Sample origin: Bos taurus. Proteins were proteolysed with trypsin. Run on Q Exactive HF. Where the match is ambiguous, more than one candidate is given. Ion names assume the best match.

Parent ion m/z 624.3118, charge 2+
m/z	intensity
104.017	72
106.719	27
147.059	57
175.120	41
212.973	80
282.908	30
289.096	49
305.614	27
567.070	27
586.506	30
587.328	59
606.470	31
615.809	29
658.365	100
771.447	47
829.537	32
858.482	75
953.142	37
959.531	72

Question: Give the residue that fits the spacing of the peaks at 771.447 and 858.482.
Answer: The observed gap, 87.035, agrees with the residue mass of serine (S), 87.032.

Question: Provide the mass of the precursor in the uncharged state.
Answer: In daltons, 1246.609, from (m/z − 1.00728) × 2.

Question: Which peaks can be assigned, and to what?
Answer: y1 175.120 | y5 587.328 | y6 658.365 | y7 771.447 | y8 858.482 | y9 959.531 | b2 289.096 | a1 147.059

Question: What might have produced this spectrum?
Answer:
1. C[+71.0371]NTSIANQAVR (almost certain)

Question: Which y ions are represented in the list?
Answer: y1, y5, y6, y7, y8 and y9.

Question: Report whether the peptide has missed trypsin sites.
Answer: None.

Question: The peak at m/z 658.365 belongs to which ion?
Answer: It is y6 at m/z 658.365: the last 6 residues (ANQAVR), charge 1+.

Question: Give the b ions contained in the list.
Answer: b2.